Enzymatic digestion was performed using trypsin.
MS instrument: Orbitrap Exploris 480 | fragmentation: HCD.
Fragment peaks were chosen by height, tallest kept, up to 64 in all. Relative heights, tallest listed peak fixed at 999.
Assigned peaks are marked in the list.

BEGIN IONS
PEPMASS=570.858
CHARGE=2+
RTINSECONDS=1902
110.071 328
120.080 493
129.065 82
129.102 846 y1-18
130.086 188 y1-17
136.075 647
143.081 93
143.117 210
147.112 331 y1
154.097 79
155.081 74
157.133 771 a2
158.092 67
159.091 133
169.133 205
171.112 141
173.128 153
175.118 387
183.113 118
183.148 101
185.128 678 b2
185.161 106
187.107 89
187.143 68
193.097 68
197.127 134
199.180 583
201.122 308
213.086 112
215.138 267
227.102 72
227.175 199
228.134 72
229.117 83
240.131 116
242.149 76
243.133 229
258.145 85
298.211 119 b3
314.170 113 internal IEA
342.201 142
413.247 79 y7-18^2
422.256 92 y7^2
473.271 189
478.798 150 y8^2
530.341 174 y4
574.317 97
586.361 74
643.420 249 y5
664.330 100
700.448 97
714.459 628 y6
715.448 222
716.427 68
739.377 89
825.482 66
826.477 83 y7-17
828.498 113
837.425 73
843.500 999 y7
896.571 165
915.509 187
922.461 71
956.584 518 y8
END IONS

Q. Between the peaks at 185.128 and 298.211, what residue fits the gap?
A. It works out to 113.083, which fits leucine or isoleucine (L/I) (residue mass 113.084).

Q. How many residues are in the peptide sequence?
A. The peptide is 10 residues long.

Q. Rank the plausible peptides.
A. {"ALIEALNLRK": 0.99}